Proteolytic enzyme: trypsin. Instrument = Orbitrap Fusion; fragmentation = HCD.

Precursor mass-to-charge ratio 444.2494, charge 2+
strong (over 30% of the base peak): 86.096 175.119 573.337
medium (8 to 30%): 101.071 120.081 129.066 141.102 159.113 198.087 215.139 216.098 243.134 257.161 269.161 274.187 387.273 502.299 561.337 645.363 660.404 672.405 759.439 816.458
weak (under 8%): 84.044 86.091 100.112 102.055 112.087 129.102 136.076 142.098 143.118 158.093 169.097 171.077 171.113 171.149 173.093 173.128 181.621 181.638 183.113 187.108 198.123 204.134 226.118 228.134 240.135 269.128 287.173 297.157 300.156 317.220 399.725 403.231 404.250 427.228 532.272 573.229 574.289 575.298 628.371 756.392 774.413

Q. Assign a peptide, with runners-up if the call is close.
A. AGSVADLVR
Reliability: very high, 99%

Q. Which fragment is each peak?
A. 175.119 -> y1, 274.187 -> y2, 387.273 -> y3, 502.299 -> y4, 573.337 -> y5, 287.173 -> y5++, 672.405 -> y6, 759.439 -> y7, 816.458 -> y8, 129.066 -> b2, 216.098 -> b3, 158.093 -> y1-NH3, 257.161 -> y2-NH3, 399.725 -> y8-H2O++, 198.087 -> b3-H2O, 297.157 -> b4-H2O, 101.071 -> a2, 143.118 -> VA-CO internal, 159.113 -> SV-CO internal, 169.097 -> SV-H2O internal, 171.113 -> VA internal, 187.108 -> SV internal, 300.156 -> ADL internal, 86.096 -> immonium L/I, 112.087 -> immonium R-NH3

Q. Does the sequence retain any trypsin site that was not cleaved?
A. There are none.

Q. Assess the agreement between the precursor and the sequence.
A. m/z (calc) = 444.2509; error = -3.4 ppm.

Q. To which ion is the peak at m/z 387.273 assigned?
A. The ion observed at m/z 387.273 is y3. It represents the last 3 residues (LVR), charge 1+.

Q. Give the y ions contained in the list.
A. y1, y2, y3, y4, y5, y6, y7 and y8.